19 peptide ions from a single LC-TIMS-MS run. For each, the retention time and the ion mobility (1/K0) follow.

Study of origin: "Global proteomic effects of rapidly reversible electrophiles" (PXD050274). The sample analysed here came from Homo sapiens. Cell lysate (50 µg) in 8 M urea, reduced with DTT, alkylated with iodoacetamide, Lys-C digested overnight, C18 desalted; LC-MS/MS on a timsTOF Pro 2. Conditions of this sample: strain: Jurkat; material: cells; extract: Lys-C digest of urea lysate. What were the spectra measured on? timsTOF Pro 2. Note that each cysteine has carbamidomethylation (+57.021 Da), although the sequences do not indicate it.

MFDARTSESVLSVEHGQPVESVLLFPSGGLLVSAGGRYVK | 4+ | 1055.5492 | 44.5 min | 1.239
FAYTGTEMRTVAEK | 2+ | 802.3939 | 25.5 min | 1.063
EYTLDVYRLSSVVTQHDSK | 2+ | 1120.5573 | 36.4 min | 1.260
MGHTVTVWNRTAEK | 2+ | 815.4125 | 20.9 min | 1.043
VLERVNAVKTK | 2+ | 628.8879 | 16.9 min | 0.934
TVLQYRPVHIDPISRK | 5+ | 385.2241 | 26.9 min | 0.715
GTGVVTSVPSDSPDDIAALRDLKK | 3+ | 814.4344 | 32.2 min | 0.956
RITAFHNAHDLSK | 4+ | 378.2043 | 17.5 min | 0.728
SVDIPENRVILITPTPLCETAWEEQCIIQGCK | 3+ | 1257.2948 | 45.0 min | 1.060
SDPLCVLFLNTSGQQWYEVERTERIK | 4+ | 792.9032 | 44.0 min | 0.954
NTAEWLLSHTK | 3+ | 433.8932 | 30.8 min | 0.713
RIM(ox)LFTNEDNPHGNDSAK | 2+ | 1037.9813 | 23.6 min | 1.135
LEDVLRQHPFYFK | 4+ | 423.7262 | 32.5 min | 0.751
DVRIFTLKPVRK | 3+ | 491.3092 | 26.6 min | 0.774
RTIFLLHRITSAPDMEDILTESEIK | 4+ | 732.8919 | 40.1 min | 0.968
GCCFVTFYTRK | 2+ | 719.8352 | 29.6 min | 0.986
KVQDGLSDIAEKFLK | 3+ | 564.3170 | 38.0 min | 0.814
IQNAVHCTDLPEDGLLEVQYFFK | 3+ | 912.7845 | 47.4 min | 0.996
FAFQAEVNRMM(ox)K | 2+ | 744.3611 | 28.3 min | 1.038